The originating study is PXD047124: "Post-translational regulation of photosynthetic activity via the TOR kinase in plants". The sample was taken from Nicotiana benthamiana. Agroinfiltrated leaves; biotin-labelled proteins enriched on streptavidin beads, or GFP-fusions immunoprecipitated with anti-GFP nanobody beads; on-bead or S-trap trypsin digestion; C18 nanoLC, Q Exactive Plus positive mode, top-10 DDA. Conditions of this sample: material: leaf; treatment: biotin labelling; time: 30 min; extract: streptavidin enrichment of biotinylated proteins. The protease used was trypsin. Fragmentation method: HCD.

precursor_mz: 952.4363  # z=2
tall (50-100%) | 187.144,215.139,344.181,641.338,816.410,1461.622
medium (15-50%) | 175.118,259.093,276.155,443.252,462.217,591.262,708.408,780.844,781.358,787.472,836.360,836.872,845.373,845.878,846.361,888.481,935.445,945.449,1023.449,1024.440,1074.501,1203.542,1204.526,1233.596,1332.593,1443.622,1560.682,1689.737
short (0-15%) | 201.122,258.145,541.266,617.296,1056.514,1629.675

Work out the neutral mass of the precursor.
Mass (neutral) 1902.858 Da, computed as (m/z − 1.00728) × 2.

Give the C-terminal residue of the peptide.
K, that is, lysine.

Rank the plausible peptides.
TIEVEEEEEPKEGEEK
Confidence: almost certain

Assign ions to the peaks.
a2 (187.14), b2 (215.14), y2-H2O (258.15), int(EE) (259.09), y2 (276.16), b3 (344.18), b4 (443.25), y4 (462.22), y5 (591.26), y13²⁺ (780.84), y7 (816.41), y14-H2O²⁺ (836.36), y14-NH3²⁺ (836.87), y14²⁺ (845.37), y14²⁺ iso1 (845.88), y8 (945.45), y9 (1074.50), y10 (1203.54), y11 (1332.59), y12-H2O (1443.62), y12 (1461.62), y13 (1560.68), y14 (1689.74)

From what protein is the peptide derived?
Heat shock protein 81-1-like (LOC104218452, A0A1U7VZ16, Nicotiana sylvestris), residues 304 to 319 (shared; other genes: 4).

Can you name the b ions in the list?
b2, b3 and b4.

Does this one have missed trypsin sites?
The missed-cleavage count is 1, with no cut after K11.

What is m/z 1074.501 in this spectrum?
You are looking at y9 at m/z 1074.501, which corresponds to the last 9 residues (EEPKEGEEK), charge 1+.